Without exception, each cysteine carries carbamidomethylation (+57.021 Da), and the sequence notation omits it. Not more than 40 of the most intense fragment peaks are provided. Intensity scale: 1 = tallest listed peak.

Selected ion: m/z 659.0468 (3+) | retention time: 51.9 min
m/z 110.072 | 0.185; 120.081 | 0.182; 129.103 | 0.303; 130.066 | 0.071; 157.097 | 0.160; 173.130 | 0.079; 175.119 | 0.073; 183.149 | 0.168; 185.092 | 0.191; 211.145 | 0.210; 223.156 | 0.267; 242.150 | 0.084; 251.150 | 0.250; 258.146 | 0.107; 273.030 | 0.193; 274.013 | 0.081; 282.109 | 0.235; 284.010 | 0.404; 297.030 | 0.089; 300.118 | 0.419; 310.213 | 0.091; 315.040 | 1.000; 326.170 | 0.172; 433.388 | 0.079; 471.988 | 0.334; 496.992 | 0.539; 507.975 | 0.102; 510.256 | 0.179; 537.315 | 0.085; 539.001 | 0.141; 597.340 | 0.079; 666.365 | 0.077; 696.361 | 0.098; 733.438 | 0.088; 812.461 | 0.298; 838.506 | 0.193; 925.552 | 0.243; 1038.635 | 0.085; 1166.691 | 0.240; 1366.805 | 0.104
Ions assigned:
m/z 597.340: y5
m/z 812.461: y7 +SK
m/z 925.552: y8 +I
m/z 1038.635: y9 +L
m/z 1166.691: y11 +GA
m/z 1366.805: y13 +SI
m/z 733.438: y14 2+ +V
m/z 838.506: y16 2+ +PL
m/z 185.092: b2 +PS
m/z 300.118: b3 +D
m/z 510.256: b5 +PL
m/z 696.361: b7 +VS
m/z 129.103: y1-H2O
m/z 258.146: y2-H2O
m/z 130.066: y2-NH3 2+
m/z 282.109: b3-H2O
m/z 157.097: a2
m/z 242.150: internal IGA
m/z 310.213: internal PLV
m/z 326.170: internal DPL
m/z 110.072: immonium H
Peptide matches:
1. PSDPLVSIGALISKAHLEK | 0.99
Calculated monoisotopic mass: 1974.1150 Da
Share of listed intensity explained: 45%
Backbone bonds with an ion: 10 of 18
Residues the ladder does not order: P1-S2, P4-L5, G9-A10, S13-K14, A15-K19

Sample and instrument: This sample is of Homo sapiens origin. Fragmentation was done with HCD.